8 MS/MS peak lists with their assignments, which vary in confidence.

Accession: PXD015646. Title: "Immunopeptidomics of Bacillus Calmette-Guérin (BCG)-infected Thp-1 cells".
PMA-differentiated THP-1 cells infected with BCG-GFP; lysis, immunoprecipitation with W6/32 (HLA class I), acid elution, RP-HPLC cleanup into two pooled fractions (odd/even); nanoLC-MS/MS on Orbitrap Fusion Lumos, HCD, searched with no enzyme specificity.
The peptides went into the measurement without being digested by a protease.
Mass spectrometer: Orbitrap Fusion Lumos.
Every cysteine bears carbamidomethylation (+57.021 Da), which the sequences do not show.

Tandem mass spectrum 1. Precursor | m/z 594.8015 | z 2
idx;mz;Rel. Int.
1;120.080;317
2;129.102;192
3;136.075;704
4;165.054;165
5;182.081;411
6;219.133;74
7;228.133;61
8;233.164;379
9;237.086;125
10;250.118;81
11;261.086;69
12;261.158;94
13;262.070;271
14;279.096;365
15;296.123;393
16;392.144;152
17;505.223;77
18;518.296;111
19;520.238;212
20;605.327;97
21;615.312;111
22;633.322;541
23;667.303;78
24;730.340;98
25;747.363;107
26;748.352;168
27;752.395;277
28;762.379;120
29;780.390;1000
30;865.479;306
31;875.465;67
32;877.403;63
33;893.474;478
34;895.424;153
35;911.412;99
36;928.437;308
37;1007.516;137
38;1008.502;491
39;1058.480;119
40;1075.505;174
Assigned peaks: 182.08 is y1 +Y | 296.12 is y2 +N | 928.44 is y7 | 1075.51 is y8 +F | 261.16 is b2 +LF | 518.30 is b4 +KE | 633.32 is b5 +D | 780.39 is b6 +F | 893.47 is b7 +I | 1007.52 is b8 +N | 279.10 is y2-17 | 911.41 is y7-17 | 1058.48 is y8-17 | 615.31 is b5-18 | 762.38 is b6-18 | 875.47 is b7-18 | 233.16 is a2 | 605.33 is a5 | 752.40 is a6 | 865.48 is a7 | 228.13 is internal-IN | 392.14 is internal-EDF | 520.24 is internal-FKED | 120.08 is immonium F | 136.08 is immonium Y
Hits:
1) LFKEDFINY, 99%
Modifications: none; Molecular formula: C58H81N11O16; Theoretical neutral mass: 1187.5863 Da; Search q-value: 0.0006

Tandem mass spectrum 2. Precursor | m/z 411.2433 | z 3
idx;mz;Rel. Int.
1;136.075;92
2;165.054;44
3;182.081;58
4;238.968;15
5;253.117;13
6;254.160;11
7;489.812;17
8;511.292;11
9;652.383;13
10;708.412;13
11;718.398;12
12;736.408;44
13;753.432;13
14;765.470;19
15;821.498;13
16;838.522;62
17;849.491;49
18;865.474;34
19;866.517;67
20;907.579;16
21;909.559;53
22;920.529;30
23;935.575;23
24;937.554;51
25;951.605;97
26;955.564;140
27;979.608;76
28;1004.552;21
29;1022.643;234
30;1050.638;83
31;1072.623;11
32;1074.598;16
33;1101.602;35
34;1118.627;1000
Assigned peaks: 182.08 is y1 +Y | 253.12 is y2 +A | 865.47 is y7 | 511.29 is y8^2 +R | 1118.63 is y9 +P | 765.47 is b6 | 866.52 is b7 +T | 979.61 is b8 +L | 1050.64 is b9 +A | 1004.55 is y8-17 | 1101.60 is y9-17 | 849.49 is b7-17 | 838.52 is a7 | 951.61 is a8 | 1022.64 is a9 | 254.16 is internal-PR | 652.38 is internal-PRIER | 753.43 is internal-PRIERT | 136.08 is immonium Y
Hits:
1) IPRIERTLAY, 98%
Modifications: none; Molecular formula: C56H94N16O15; Theoretical neutral mass: 1230.7085 Da; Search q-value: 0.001

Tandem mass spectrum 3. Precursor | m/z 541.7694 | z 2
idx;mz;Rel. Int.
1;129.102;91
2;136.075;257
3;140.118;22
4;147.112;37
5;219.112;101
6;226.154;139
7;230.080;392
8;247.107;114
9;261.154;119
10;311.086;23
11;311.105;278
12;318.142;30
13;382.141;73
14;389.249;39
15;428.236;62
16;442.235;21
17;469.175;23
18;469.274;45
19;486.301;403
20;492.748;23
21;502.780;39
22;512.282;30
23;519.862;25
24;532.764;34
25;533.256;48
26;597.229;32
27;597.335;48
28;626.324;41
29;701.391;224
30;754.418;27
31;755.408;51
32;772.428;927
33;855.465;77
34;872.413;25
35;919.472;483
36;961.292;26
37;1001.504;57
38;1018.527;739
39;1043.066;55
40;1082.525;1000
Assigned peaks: 147.11 is y1 +K | 261.15 is y2 +N | 389.25 is y3 +K | 486.30 is y4 +P | 701.39 is y6 +SQ | 772.43 is y7 +A | 311.11 is b2 +YM(+15.99) | 382.14 is b3 +A | 469.18 is b4 +S | 597.23 is b5 +Q | 129.10 is y1-18 | 469.27 is y4-17 | 597.34 is y5-17 | 754.42 is y7-18 | 755.41 is y7-17 | 855.47 is y8-64 | 247.11 is b2-64 | 318.14 is b3-64 | 532.76 is parent-18^2 | 533.26 is parent-17^2 | 1082.53 is parent | 226.15 is internal-PK | 136.08 is immonium Y
Hits:
1) YM(+15.99)ASQPKNK, 99%
Modifications: oxidation on M2; Molecular formula: C46H75N13O15S; Theoretical neutral mass: 1081.5226 Da; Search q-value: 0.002

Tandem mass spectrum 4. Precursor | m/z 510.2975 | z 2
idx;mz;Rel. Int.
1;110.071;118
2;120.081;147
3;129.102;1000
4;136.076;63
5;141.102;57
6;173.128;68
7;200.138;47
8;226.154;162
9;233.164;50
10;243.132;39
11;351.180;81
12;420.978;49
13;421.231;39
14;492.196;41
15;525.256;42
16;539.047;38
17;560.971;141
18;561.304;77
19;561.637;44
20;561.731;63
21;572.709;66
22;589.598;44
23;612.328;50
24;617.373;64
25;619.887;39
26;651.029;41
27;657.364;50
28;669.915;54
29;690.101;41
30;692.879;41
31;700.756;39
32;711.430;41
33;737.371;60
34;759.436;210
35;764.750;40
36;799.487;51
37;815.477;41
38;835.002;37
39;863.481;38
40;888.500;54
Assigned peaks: -
Hits: no confident match

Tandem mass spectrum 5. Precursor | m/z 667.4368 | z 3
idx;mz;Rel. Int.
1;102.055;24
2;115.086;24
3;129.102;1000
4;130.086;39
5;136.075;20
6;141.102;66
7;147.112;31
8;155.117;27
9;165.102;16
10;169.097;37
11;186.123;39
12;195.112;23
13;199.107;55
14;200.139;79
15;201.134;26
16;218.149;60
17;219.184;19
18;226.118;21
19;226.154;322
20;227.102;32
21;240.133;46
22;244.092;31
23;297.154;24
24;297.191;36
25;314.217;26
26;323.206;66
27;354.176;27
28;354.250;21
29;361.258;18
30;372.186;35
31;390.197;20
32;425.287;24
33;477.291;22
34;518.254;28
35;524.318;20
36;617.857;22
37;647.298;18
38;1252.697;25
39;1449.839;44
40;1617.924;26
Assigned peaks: -
Hits: unassigned

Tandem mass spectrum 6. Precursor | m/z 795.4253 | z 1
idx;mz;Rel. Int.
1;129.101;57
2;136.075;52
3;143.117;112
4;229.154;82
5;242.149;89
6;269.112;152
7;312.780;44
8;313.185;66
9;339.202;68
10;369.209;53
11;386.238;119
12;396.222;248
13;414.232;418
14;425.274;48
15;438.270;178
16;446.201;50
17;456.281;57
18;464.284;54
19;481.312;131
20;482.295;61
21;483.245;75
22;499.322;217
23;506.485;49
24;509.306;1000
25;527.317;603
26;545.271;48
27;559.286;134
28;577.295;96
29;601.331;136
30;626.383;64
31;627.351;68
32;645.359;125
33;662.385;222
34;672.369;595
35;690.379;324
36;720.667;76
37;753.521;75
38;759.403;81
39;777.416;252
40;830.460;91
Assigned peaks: 269.11 is y2 +YS | 483.25 is y4 +TL | 242.15 is b3 +GLA | 313.19 is b4 +A | 414.23 is b5 +T | 527.32 is b6 +L | 690.38 is b7 +Y | 396.22 is b5-18 | 509.31 is b6-18 | 672.37 is b7-18 | 143.12 is a2 | 386.24 is a5 | 499.32 is a6 | 662.39 is a7 | 777.42 is parent-18 | 136.08 is immonium Y
Hits:
1) GLAATLYS, 85%
Modifications: none; Molecular formula: C36H58N8O12; Theoretical neutral mass: 794.4174 Da; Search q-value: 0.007

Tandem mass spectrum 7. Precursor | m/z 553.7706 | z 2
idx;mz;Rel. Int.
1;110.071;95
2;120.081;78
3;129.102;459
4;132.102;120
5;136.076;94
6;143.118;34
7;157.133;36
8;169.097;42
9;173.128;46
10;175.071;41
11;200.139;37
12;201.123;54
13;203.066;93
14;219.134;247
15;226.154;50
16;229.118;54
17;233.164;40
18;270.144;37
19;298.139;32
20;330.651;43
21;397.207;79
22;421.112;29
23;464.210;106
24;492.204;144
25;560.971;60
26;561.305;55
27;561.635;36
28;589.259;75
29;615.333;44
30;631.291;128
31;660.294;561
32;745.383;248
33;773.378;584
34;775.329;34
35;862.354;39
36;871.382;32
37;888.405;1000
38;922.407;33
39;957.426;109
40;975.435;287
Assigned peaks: -
Hits: no confident match

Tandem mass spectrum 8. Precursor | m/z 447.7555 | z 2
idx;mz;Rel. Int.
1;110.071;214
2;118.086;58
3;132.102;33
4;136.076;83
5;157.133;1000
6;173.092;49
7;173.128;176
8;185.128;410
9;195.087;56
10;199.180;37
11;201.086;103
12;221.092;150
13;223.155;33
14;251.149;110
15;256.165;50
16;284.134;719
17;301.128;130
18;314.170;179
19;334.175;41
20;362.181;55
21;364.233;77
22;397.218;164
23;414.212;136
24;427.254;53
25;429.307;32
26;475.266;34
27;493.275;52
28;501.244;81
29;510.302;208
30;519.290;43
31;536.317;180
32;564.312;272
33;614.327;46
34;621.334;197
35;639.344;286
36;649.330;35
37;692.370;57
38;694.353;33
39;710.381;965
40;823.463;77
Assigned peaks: 284.13 is y3 +HGA | 397.22 is y4 +L | 510.30 is y5 +L | 639.34 is y6 +E | 710.38 is y7 +A | 823.46 is y8 +L | 185.13 is b2 +AL | 256.17 is b3 +A | 621.33 is y6-18 | 692.37 is y7-18 | 157.13 is a2 | 173.09 is internal-AE-28 | 195.09 is internal-HG | 201.09 is internal-AE | 223.16 is internal-LH-28 | 251.15 is internal-LH | 314.17 is internal-LAE | 364.23 is internal-LLH | 427.25 is internal-LAEL | 493.28 is internal-ELLH | 110.07 is immonium H
Hits:
1) ALAELLHGA, 98%
Modifications: none; Molecular formula: C40H67N11O12; Theoretical neutral mass: 893.4971 Da; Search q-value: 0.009